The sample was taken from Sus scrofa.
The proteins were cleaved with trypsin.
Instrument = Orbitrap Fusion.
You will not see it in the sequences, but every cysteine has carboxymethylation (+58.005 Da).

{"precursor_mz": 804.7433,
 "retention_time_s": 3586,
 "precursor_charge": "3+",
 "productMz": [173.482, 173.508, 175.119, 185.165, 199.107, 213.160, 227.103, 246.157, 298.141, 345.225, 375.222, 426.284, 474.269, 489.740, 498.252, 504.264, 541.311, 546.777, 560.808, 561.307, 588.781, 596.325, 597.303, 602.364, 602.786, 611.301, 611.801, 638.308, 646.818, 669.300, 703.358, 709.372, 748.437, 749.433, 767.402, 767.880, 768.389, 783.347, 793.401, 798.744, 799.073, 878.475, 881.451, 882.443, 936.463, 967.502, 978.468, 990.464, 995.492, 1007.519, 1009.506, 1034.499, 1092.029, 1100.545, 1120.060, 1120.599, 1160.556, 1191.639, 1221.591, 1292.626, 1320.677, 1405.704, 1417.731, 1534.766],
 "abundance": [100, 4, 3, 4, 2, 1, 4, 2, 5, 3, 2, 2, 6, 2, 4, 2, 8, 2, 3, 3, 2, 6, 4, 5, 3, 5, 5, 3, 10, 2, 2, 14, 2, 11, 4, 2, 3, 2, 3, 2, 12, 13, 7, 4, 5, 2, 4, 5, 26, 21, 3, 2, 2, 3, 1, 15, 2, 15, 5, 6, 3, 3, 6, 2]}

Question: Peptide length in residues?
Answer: Length: 21 residues.

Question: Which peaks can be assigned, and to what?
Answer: y1 (175.119), a2 (185.165), int. PE-CO (199.107), b2 (213.160), int. PE (227.103), y2 (246.157), int. PEA (298.141), y3 (345.225), y6 2+ (375.222), b4 (426.284), y4 (474.269), b9-NH3 2+ (489.740), b9 2+ (498.252), y8 2+ (504.264), b5 (541.311), b10 2+ (546.777), y9 2+ (560.808), y9 2+ isotope (561.307), y10 2+ (596.325), y5 (602.364), b11-NH3 2+ (602.786), b11 2+ (611.301), b11 2+ isotope (611.801), b12-NH3 2+ (638.308), b12 2+ (646.818), b13 2+ (703.358), y12 2+ (709.372), y6 (749.433), b7 (767.402), b14 2+ (767.880), b14 2+ isotope (768.389), precursor-H2O 3+ (798.744), precursor-NH3 3+ (799.073), y7 (878.475), b8 (881.451), y16 2+ (936.463), a9 (967.502), b9-NH3 (978.468), b9 (995.492), y8 (1007.519), b18 2+ (1034.499), y19-NH3 2+ (1092.029), y19 2+ (1100.545), y9 (1120.599), y10 (1191.639), b11 (1221.591), b12 (1292.626), y11 (1320.677), b13 (1405.704), y12 (1417.731), b14 (1534.766)

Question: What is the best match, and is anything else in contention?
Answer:
- LVGRDPENNPEALEEFKEVAR, confident

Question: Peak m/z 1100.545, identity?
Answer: m/z 1100.545 is labelled y19 2+, which refers to the last 19 residues (GRDPENNPEALEEFKEVAR), charge 2+.

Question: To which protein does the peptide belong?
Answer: Lipocalin-1 (LCN1, P53715), residues 134 to 154 (not unique: other genes encoding it, 2).

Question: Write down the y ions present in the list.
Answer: y1, y2, y3, y4, y5, y6, y7, y8, y9, y10, y11, y12, y16 and y19.